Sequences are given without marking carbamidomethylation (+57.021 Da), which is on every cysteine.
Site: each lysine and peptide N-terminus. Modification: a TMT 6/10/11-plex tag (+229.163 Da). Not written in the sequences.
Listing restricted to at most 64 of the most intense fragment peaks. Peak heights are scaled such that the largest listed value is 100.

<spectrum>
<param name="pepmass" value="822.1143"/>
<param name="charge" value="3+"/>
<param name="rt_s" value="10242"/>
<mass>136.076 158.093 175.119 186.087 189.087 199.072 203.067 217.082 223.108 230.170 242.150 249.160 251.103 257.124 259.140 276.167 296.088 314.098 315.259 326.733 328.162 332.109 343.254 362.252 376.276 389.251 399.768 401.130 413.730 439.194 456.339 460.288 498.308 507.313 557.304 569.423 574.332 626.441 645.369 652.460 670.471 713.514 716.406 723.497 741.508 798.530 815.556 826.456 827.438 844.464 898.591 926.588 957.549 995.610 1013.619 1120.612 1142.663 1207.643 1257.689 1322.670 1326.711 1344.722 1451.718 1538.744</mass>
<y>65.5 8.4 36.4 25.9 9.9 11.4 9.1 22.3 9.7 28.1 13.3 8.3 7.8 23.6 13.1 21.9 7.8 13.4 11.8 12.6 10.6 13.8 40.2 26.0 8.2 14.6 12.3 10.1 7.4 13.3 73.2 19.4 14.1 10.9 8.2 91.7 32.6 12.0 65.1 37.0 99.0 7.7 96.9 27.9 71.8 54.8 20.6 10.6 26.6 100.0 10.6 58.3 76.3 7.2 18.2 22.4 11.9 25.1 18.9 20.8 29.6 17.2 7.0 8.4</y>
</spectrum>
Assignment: LLLTAGQSEDSYLQAANALTR
ID confidence: confident
PTMs: only the fixed ones
Error: +1.6 ppm
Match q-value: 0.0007
Protein's organism: Homo sapiens
Observed mass: 2463.321 Da
Peptide ends: one end was not made by the enzyme
Residues whose order the peaks leave open: none
Explained peaks: 136.076 [immonium Y] | 158.093 [y(1)-NH3] | 175.119 [y(1)] | 186.087 [internal-GQ] | 189.087 [internal-SE-CO] | 199.072 [internal-SE-H2O] | 203.067 [internal-DS] | 217.082 [internal-SE] | 223.108 [internal-SY-CO] | 230.170 [whole tag] | 242.150 [internal-LQ] | 251.103 [internal-SY] | 257.124 [internal-AGQ] | 259.140 [y(2)-NH3] | 276.167 [y(2)] | 314.098 [internal-SED-H2O] | 315.259 [a(1)] | 328.162 [internal-AANA] | 332.109 [internal-SED] | 343.254 [b(1)] | 389.251 [y(3)] | 413.730 [y(8)-H2O(2+)] | 456.339 [b(2)] | 460.288 [y(4)] | 557.304 [y(5)-NH3] | 569.423 [b(3)] | 574.332 [y(5)] | 645.369 [y(6)] | 652.460 [b(4)-H2O] | 670.471 [b(4)] | 713.514 [a(5)] | 716.406 [y(7)] | 723.497 [b(5)-H2O] | 741.508 [b(5)] | 798.530 [b(6)] | 826.456 [y(8)-H2O] | 827.438 [y(8)-NH3] | 844.464 [y(8)] | 898.591 [a(7)] | 926.588 [b(7)] | 957.549 [y(9)] | 995.610 [b(8)-H2O] | 1013.619 [b(8)] | 1120.612 [y(10)] | 1142.663 [b(9)] | 1207.643 [y(11)] | 1257.689 [b(10)] | 1322.670 [y(12)] | 1326.711 [b(11)-H2O] | 1344.722 [b(11)] | 1451.718 [y(13)] | 1538.744 [y(14)]

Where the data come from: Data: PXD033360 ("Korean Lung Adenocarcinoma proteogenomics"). Species of origin: Homo sapiens. Sample conditions: material: lung tissue; clinical group: never-smoker lung adenocarcinoma without EGFR or ALK alteration; extract: tryptic peptides, high-pH reversed-phase fraction, global proteome; fraction: 17. Peptides were generated by digestion with trypsin. The fragmentation method was HCD, and the measurements were made on Q Exactive.